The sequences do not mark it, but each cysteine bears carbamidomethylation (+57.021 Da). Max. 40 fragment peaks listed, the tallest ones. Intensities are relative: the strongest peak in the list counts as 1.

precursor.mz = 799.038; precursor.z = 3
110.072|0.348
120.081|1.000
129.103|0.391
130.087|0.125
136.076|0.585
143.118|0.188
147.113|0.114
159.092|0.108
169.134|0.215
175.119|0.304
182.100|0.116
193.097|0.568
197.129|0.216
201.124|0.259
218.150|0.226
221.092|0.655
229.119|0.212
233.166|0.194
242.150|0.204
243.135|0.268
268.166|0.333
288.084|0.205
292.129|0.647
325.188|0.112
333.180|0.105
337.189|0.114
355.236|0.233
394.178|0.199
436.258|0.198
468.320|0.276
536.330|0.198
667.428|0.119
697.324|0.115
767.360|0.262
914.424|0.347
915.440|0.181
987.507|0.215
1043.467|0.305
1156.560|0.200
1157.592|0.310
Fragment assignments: 147.113 is y1; 218.150 is y2; 333.180 is y3; 767.360 is y7; 914.424 is y8; 1043.467 is y9; 1156.560 is y10; 129.103 is y1-H2O; 130.087 is y1-NH3; 201.124 is y2-NH3; 292.129 is int. GYA; 120.081 is immonium F; 136.076 is immonium Y
Interpretation: [Carbamyl]-NQN[Deamidated]GKSKGYAFIEFASFEDAK
Estimated probability: 70%
Close rivals: [Carbamyl]-N[Deamidated]QNGKSKGYAFIEFASFEDAK (confidence 10%); [Carbamyl]-NQ[Deamidated]NGKSKGYAFIEFASFEDAK (confidence 5%); something unlisted (confidence 15%)
The peaks do not settle the modification site.
Species: Homo sapiens

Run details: This one is from Homo sapiens. Note that fragmentation was by HCD.